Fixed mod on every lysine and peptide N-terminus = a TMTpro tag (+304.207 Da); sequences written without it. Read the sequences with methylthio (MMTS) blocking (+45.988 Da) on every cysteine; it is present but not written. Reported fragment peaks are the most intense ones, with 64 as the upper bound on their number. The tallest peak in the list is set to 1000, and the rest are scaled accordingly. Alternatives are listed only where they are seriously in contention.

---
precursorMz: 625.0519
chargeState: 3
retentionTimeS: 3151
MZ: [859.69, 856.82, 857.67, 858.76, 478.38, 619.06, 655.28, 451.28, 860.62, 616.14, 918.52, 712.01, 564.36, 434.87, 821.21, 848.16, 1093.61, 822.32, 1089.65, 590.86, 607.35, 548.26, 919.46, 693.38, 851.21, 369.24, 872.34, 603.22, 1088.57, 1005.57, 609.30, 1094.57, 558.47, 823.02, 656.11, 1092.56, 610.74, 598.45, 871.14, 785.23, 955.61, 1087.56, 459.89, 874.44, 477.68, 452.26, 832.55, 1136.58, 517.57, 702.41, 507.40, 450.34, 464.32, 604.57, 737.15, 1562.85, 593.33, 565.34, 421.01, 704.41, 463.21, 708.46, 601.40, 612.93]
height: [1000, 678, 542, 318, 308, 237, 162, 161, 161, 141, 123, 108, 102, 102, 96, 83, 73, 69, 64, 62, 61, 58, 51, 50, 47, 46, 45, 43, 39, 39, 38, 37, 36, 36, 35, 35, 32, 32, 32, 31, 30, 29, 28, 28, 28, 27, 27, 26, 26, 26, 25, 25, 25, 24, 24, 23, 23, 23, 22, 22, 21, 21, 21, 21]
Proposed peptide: KMSPQELK (0.99)
Formula: C65[13C]21H148N14[15N]6O22S; Monoisotopic mass: 1872.1324 Da; Precursor error: +0.8 ppm; Matched intensity: 28%; From protein: Transcription termination factor 1 (TTF1, Q15361); Location: 688-695; Organism: Homo sapiens; Order not fixed by the main ion series: P4-Q5
Annotated peaks:
b1 2+ 369.24
b2 2+ 434.87
y1 451.28
y1 isotope 452.26
y5 2+ 459.89
b3 2+ 478.38
y2 564.36
y2 isotope 565.34
b5 2+ 590.86
prec-H2O 3+ 619.06
b6 2+ 655.28
y3 693.38
b7 2+ 712.01
y5 918.52
y5 isotope 919.46
b3 955.61
y6 1005.57
y7 1136.58

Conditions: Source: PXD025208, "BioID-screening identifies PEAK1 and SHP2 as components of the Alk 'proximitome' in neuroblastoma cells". Organism: Homo sapiens. Sample conditions: strain: neuroblastoma cell line expressing inducible ALK-BirA*; material: cells; extract: streptavidin pull-down of biotinylated proteins. The digest was prepared with trypsin. Spectra were acquired by CID fragmentation; the instrument was Orbitrap Fusion Lumos. Fragment tolerance: 0.5 m/z.